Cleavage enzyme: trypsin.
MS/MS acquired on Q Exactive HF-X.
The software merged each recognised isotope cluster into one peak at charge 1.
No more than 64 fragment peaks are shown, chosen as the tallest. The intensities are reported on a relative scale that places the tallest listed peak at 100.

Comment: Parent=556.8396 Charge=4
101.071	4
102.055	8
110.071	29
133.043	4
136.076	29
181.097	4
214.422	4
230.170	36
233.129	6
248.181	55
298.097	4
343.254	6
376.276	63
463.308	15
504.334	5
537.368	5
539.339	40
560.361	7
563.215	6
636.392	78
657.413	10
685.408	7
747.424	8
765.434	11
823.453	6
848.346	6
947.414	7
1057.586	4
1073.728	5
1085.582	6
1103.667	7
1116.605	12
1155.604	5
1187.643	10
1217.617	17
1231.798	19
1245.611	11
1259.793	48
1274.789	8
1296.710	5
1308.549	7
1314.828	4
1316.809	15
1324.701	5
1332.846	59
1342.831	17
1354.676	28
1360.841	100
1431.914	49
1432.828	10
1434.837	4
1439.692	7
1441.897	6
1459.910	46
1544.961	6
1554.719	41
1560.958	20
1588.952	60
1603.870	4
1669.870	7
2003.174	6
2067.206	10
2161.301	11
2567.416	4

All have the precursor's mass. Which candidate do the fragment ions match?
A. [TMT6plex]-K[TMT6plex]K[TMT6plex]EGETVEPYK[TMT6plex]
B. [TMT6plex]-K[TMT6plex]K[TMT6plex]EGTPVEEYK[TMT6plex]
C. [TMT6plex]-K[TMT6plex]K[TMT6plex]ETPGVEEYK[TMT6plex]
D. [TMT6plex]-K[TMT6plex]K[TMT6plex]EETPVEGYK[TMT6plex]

Answer: A, [TMT6plex]-K[TMT6plex]K[TMT6plex]EGETVEPYK[TMT6plex]. Matches (b and y ions) = 10 for A, 5 for B, 4 for C and 4 for D.

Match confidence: 0.99
Interpreted peaks: {"1360.841": "b6", "636.392": "y3", "376.276": "y1", "1588.952": "b8", "1332.846": "a6", "1431.914": "a7", "1259.793": "b5", "1459.910": "b7", "539.339": "y2", "230.170": "tag ion", "136.076": "imm Y", "1560.958": "a8", "1231.798": "a5", "1342.831": "b6-18", "765.434": "y4", "747.424": "y4-18", "102.055": "imm E", "1441.897": "b7-18", "1073.728": "b3", "537.368": "b3(2+)"}